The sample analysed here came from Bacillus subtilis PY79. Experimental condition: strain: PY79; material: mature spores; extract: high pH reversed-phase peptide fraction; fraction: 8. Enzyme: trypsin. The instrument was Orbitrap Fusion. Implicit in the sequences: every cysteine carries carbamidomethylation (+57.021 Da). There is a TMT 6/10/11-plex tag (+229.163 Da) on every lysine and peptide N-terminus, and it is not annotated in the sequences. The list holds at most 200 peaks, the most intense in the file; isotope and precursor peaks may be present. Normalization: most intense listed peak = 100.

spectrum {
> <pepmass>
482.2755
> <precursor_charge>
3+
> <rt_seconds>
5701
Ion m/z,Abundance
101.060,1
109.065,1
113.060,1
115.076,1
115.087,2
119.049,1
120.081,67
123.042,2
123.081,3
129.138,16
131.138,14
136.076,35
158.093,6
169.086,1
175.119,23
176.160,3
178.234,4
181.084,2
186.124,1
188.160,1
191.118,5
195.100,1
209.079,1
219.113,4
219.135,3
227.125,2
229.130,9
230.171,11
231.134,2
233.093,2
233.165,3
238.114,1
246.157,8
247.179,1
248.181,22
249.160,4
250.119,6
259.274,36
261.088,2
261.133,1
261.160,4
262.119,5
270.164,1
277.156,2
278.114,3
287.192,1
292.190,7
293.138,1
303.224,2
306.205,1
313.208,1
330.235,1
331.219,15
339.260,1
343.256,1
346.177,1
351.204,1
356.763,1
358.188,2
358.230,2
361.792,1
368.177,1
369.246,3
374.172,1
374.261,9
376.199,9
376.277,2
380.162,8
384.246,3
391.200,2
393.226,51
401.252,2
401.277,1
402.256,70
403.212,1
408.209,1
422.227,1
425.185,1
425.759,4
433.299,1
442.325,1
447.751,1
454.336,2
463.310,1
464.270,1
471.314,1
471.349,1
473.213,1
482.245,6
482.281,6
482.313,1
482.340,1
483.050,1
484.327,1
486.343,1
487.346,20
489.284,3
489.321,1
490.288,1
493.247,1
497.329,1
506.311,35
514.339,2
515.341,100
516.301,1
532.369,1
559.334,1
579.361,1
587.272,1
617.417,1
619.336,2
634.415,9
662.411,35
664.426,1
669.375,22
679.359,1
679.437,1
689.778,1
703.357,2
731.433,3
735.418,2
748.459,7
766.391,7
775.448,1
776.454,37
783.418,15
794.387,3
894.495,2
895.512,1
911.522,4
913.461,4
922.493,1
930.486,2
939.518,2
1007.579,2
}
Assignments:
F immonium	120.081
reporter	129.138
reporter	131.138
Y immonium	136.076
y1-NH3	158.093
y1	175.119
internal FA-CO	191.118
internal FA	219.113
y2-NH3	229.130
whole tag	230.171
internal LF-CO	233.165
y2	246.157
internal YL-CO	249.160
internal NY-CO	250.119
internal LF	261.160
internal FN	262.119
internal YL	277.156
internal NY	278.114
a1	303.224
b1	331.219
a2	374.261
y3-NH3	376.199
b2-H2O	384.246
internal NYL	391.200
y3	393.226
b2	402.256
internal FNY	425.185
parent+++	482.281
a3	487.346
y4-NH3	489.284
y4-NH3 isotope	490.288
b3-H2O	497.329
y4	506.311
b3	515.341
a4	634.415
b4	662.411
y5	669.375
a5	748.459
y6-NH3	766.391
b5	776.454
y6	783.418
a6	911.522
y7-NH3	913.461
b6-NH3	922.493
y7	930.486
b6	939.518
Peptide matches:
1) TALFNYLFAR (very strong)
Modifications: only the fixed ones; Error: -2.1 ppm; Matched intensity: 78%; Cleavages seen: 9 of 9; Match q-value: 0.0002; Protein's organism: Bacillus subtilis; Observed mass: 1443.805 Da